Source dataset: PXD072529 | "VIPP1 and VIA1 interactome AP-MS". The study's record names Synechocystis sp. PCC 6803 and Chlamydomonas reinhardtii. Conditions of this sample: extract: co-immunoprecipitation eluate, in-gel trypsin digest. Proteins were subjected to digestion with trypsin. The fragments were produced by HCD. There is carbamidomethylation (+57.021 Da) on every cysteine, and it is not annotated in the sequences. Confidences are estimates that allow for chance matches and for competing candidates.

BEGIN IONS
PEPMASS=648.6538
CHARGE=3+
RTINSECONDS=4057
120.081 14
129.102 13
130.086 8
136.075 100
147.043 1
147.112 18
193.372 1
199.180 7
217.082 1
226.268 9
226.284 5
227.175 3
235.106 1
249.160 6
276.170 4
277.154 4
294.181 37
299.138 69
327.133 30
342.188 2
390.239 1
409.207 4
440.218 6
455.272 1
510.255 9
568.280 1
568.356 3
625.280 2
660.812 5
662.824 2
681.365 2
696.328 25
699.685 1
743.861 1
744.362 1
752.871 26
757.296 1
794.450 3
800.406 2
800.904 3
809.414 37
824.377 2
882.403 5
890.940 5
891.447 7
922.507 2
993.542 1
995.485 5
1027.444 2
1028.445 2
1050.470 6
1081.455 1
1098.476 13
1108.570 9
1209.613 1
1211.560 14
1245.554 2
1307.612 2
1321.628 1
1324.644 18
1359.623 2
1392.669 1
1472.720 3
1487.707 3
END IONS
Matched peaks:
136.075,immonium Y
299.138,a2
294.181,y2
809.414,y14²⁺
327.133,b2
752.871,y13²⁺
147.112,y1
120.081,immonium F
129.102,y1-H2O
510.255,y4
130.086,y1-NH3
199.180,LL-CO internal
891.447,y15²⁺ isotope
440.218,b3
1050.470,y9
890.940,y15²⁺
660.812,y11²⁺
277.154,y2-NH3
276.170,y2-H2O
409.207,y3
1487.707,y13-NH3
800.904,y14-NH3²⁺
227.175,LL internal
625.280,y5
800.406,y14-H2O²⁺
824.377,y7
342.188,ANR internal
217.082,DT internal
744.362,y13-NH3²⁺
743.861,y13-H2O²⁺
455.272,LANR internal
390.239,YLL internal
ID: YYLLANRPEQADTDFK
Confidence: 99%
Alternative assignments: none
Modifications: none
Calculated monoisotopic mass: 1942.9425 Da
Precursor mass error: -1.5 ppm
Matched intensity: 75%
Backbone bonds with an ion: 11 of 15
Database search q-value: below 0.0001
Source protein: methionine--tRNA ligase (CHLRE_02g087950v5, A0A2K3E124)
Location: 555-570
Organism: Chlamydomonas reinhardtii
Precursor neutral mass: 1942.940 Da
Residues whose order the peaks leave open: L4-A5, N6-R7, P8-E9, Q10-A11